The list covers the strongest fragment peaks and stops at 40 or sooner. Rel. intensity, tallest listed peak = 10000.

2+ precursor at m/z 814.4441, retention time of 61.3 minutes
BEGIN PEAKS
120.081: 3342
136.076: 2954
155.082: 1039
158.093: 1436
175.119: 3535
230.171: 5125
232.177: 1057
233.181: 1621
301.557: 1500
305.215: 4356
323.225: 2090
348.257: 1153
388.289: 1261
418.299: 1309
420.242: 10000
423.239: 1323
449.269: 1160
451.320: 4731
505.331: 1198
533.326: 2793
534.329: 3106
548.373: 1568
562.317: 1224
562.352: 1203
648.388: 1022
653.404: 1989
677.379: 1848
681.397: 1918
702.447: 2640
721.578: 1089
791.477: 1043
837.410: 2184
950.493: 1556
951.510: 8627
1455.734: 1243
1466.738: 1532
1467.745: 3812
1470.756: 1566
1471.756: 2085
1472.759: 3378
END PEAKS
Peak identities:
y1+	175.119
y6+	791.477
y7+	951.510
b2+	449.269
b3+	562.352
b4+	677.379
b5+	837.410
b6+	950.493
y1-NH3+	158.093
Y immonium	136.076
cleaved tag	305.215
Potential peptides:
#1 [TMTpro]-GSLDC[Carbamidomethyl]LVQIYR 99%
Monoisotopic mass: 1626.8724 Da; Precursor mass error: +0.8 ppm; Matched intensity: 31%; Bonds covered: 6 of 10; Protein match: Mitochondrial basic amino acids transporter (Slc25a29, Q5HZE0); Residues: 133-143; Taxon: Rattus norvegicus; Neutral mass: 1626.874 Da; Stretches of unproven order: G1-S2, V7-Y10

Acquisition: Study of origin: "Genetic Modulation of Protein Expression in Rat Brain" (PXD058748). Biological source: Rattus norvegicus. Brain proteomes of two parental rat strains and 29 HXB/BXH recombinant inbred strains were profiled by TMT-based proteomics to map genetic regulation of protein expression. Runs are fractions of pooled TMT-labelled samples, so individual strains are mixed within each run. The protein sample was treated with trypsin for digestion. Fragmentation was carried out by HCD, with Orbitrap Fusion as the instrument.